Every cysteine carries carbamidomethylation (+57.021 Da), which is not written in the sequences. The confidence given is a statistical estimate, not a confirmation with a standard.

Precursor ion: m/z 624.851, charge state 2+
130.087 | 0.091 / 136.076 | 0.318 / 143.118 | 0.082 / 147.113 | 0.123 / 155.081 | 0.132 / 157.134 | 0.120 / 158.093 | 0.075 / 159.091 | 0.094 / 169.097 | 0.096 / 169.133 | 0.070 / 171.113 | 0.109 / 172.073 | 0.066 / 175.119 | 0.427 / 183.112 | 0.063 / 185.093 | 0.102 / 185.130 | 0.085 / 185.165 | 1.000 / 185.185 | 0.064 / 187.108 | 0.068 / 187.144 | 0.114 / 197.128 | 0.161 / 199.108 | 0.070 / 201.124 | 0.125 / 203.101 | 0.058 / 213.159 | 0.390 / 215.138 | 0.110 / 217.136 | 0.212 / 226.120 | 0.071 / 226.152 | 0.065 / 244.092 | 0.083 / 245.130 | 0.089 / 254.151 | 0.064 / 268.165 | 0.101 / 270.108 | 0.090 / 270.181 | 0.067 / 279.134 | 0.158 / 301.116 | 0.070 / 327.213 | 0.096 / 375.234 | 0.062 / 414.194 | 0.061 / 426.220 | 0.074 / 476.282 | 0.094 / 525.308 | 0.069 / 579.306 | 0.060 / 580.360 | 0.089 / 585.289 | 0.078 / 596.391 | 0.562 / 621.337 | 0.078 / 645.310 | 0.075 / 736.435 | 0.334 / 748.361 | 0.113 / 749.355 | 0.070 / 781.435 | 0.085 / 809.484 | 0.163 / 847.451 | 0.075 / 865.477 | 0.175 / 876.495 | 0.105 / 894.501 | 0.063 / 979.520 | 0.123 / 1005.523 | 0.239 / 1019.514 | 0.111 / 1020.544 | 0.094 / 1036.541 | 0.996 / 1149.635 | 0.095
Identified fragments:
175.12  y1 +R
375.23  y3 +TV
476.28  y4 +T
736.44  y6 +IF
865.48  y7 +E
979.52  y8 +N
1036.54  y9 +G
1149.64  y10 +L
213.16  b2 +VL
270.18  b3 +G
158.09  y1-NH3
1019.51  y9-NH3
185.17  a2
143.12  internal LG-CO
171.11  internal LG
172.07  internal GN
183.11  internal TV-H2O
185.09  internal TT-H2O
201.12  internal TV
203.10  internal TT
244.09  internal NE
301.12  internal GNE
Candidates: {"VLGNEIFTTVR": "99%"}
Formula: C56H93N15O17; Calculated mass: 1247.6874 Da; Share of listed intensity explained: 49%; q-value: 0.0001; Protein: Pyruvate kinase (pykA1, Q1LR38); Organism: Cupriavidus metallidurans; Precursor neutral mass: 1247.687 Da; Order not fixed by the main ion series: I6-F7, T9-V10

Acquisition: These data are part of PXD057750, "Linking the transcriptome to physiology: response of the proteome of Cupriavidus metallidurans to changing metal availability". Material from Cupriavidus metallidurans CH34 was analysed. Recorded for this sample: medium: Tris-buffered mineral salt medium with sodium gluconate. Peptides were produced with trypsin as the protease. These are HCD spectra acquired on Orbitrap Exploris 480.